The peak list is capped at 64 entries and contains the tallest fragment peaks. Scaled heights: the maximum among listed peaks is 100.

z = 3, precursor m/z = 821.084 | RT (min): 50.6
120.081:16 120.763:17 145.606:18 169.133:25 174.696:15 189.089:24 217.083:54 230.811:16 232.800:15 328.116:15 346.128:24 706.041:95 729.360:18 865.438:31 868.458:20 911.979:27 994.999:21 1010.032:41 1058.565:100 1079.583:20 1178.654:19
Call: TDEPPVSWEEIVTIFKENAEK - very likely, 90%
Modifications: none
Calculated mass: 2460.2060 Da
Share of listed intensity explained: 77%
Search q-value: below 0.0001
Source protein: Purine nucleoside phosphorylase (mtnP, A0A4P6HMP7)
Order not shown by the fragments: T1-D2, P5-V6, W8-I11, T13-I14, F15-K21
Fragment assignments:
  120.08 imm(F)
  189.09 a2
  217.08 b2
  328.12 b3-H2O
  346.13 b3
  706.04 y18+++
  865.44 y7
  868.46 y14++
  911.98 y15++
  1010.03 y17++
  1058.57 y18++
  1079.58 y9
  1178.65 y10

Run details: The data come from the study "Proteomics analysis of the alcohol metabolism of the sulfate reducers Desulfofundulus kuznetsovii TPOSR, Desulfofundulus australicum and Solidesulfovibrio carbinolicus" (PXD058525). The sample: material: cells; genotype: wild type; treatment: electron donor: methanol; dose: 20 mM; medium: sulfate basal medium with cobalt and vitamin B12; time: mid-exponential phase. Enzyme used for proteolysis: trypsin. Note that the data were acquired on Orbitrap Exploris 480 with HCD fragmentation.